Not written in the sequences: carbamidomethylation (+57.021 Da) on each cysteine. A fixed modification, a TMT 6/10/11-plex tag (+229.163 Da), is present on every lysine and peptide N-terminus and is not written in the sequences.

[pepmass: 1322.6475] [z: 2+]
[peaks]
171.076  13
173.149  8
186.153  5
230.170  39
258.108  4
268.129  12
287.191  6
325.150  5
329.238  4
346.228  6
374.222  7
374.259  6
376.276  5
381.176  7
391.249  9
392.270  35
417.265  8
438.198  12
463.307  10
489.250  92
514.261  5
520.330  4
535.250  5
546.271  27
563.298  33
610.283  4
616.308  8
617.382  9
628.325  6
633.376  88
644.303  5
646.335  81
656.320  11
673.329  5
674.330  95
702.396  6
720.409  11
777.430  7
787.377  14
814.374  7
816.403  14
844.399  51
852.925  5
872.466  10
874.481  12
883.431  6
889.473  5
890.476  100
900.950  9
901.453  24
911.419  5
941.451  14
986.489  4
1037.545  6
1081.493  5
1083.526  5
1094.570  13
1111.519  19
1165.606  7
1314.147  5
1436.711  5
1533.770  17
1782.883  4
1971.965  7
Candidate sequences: none found
Measured neutral mass: 2643.280 Da

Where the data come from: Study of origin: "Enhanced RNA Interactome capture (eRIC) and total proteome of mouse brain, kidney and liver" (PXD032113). Sampled organism(s): Mus musculus. Sample details: strain: C57BL/6J; genotype: wild type. The digest was prepared with trypsin. MS instrument: Orbitrap Fusion Lumos.